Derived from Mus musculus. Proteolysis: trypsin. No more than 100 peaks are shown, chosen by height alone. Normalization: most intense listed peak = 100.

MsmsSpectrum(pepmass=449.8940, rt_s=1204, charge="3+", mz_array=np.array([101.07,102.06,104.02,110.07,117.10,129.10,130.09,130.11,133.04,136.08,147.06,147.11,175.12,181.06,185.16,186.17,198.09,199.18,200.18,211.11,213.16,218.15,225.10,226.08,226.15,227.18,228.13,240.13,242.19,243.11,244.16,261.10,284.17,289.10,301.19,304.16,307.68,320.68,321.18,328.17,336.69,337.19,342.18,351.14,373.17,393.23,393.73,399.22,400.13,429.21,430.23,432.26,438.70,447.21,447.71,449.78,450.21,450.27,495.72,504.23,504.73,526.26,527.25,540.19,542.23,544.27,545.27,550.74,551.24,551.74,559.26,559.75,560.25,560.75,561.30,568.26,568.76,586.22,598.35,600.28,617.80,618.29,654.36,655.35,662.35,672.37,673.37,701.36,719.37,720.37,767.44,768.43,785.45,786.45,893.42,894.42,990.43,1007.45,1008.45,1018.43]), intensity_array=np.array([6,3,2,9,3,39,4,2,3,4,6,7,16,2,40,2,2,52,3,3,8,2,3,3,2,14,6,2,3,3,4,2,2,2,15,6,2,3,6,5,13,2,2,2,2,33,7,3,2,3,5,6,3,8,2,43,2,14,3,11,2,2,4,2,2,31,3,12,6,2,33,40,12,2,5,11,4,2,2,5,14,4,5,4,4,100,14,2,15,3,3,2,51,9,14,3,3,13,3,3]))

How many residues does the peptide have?
Residue count: 11.

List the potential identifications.
IVQNC(pam)GTEKER
Certainty: good, 90%

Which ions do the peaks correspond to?
101.07 immonium Q
102.06 immonium E
175.12 y1
185.16 a2
186.17 a2 M+1
213.16 b2
304.16 y2
342.18 internal VQN
432.26 y3
438.70 y7-NH3++
447.21 y7++
447.71 y7++ M+1
495.72 y8-NH3++
504.23 y8++
504.73 y8++ M+1
544.27 y4-NH3
545.27 y4-NH3 M+1
559.26 y9-H2O++
559.75 y9-NH3++
560.25 y9-NH3++ M+1
560.75 y9-NH3++ M+2
561.30 y4
568.26 y9++
568.76 y9++ M+1
617.80 y10++
618.29 y10++ M+1
662.35 y5
701.36 y6-H2O
719.37 y6
720.37 y6 M+1
893.42 y7
894.42 y7 M+1
990.43 y8-NH3
1007.45 y8
1008.45 y8 M+1